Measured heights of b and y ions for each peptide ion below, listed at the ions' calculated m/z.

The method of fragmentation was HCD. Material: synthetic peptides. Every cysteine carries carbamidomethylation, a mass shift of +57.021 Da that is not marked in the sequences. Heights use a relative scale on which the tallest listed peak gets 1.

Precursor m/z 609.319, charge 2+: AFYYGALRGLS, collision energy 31
BEGIN PEAKS
	673.399 (1.00) "y7"
	836.462 (0.81) "y8"
	999.505 (0.55) "b9"
	219.113 (0.48) "b2"
	382.176 (0.21) "b3"
	545.341 (0.10) "y5"
	616.378 (0.10) "y6"
	432.257 (0.08) "y4"
	942.483 (0.03) "b8"
	106.050 (0.02) "y1"
	418.735 (0.02) "y8(2+)"
	500.256 (0.01) "b9(2+)"
	1146.594 (0.01) "y10"
END PEAKS

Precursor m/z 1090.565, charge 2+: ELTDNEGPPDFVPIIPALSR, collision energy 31
BEGIN PEAKS
	866.546 (1.00) "y8"
	543.325 (0.95) "y5"
	711.411 (0.36) "y13(2+)"
	1478.837 (0.23) "y14"
	1421.815 (0.20) "y13"
	656.409 (0.15) "y6"
	965.614 (0.13) "y9"
	1324.762 (0.13) "y12"
	1112.683 (0.11) "y10"
	262.151 (0.05) "y2"
	175.119 (0.04) "y1"
	702.294 (0.04) "b6"
	243.134 (0.03) "b2"
	459.209 (0.03) "b4"
	573.251 (0.03) "b5"
	1227.710 (0.03) "y11"
	1607.879 (0.03) "y15"
	375.235 (0.02) "y3"
	446.272 (0.02) "y4"
	759.316 (0.02) "b7"
	769.493 (0.02) "y7"
	1215.516 (0.02) "b11"
	1314.585 (0.02) "b12"
	344.182 (0.01) "b3"
END PEAKS

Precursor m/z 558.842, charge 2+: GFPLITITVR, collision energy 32
BEGIN PEAKS
	702.451 (1.00) "y6"
	456.797 (0.83) "y8(2+)"
	589.367 (0.74) "y5"
	912.588 (0.37) "y8"
	815.535 (0.32) "y7"
	488.319 (0.15) "y4"
	302.150 (0.11) "b3"
	375.235 (0.09) "y3"
	175.119 (0.07) "y1"
	205.097 (0.07) "b2"
	415.234 (0.05) "b4"
	274.187 (0.02) "y2"
	528.318 (0.02) "b5"
	530.332 (0.01) "y9(2+)"
END PEAKS

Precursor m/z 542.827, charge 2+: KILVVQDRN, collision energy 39
BEGIN PEAKS
	843.468 (1.00) "y7"
	730.384 (0.50) "y6"
	631.316 (0.45) "y5"
	956.552 (0.28) "y8"
	289.162 (0.23) "y2"
	532.247 (0.15) "y4"
	242.186 (0.12) "b2"
	133.061 (0.10) "y1"
	355.270 (0.08) "b3"
	404.189 (0.05) "y3"
	454.339 (0.03) "b4"
END PEAKS

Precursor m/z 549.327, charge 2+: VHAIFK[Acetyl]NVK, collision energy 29
BEGIN PEAKS
	861.519 (1.00) "y7"
	499.793 (0.90) "y8(2+)"
	237.135 (0.88) "b2"
	308.172 (0.30) "b3"
	790.482 (0.28) "y6"
	677.398 (0.24) "y5"
	147.113 (0.20) "y1"
	852.473 (0.11) "b7"
	360.224 (0.08) "y3"
	421.256 (0.07) "b4"
	530.330 (0.07) "y4"
	951.541 (0.07) "b8"
	246.181 (0.06) "y2"
	738.430 (0.06) "b6"
	426.740 (0.05) "b7(2+)"
	369.719 (0.02) "b6(2+)"
	431.263 (0.02) "y7(2+)"
	476.274 (0.02) "b8(2+)"
	568.324 (0.02) "b5"
END PEAKS